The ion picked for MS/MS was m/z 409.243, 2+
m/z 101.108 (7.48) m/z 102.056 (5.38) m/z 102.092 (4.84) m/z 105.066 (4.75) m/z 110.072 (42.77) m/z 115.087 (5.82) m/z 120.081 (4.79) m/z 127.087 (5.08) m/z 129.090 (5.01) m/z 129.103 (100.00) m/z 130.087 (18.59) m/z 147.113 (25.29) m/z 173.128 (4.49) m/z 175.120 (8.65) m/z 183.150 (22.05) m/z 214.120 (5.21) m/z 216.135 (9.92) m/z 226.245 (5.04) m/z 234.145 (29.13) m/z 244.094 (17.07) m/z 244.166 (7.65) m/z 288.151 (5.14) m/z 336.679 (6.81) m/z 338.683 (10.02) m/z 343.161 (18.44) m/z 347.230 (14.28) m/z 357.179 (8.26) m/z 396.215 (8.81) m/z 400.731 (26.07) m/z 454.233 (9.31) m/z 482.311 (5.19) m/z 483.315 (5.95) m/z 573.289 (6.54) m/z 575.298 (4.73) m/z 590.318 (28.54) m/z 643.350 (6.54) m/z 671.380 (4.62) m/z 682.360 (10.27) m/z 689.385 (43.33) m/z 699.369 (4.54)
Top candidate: KVNELSK
Estimated confidence: almost certain, 99%
Intensity explained: 68%; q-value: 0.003; Organism: Bos taurus; Measured neutral mass: 816.471 Da
Marked peaks: 101.108 a1 | 102.056 E immonium | 129.103 y1-H2O | 130.087 y1-NH3 | 147.113 y1 | 214.120 VN internal | 216.135 y2-H2O | 234.145 y2 | 244.094 NE internal | 336.679 y6-NH3 2+ | 343.161 VNE internal | 347.230 y3 | 357.179 NEL internal | 400.731 precursor-NH3 2+ | 454.233 b4-NH3 | 573.289 y5-NH3 | 590.318 y5 | 671.380 b6 | 689.385 y6

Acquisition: The sample material stems from Homo sapiens. Experimental condition: material: ancient tooth. Digest: trypsin. The spectra were recorded on Orbitrap Exploris 480.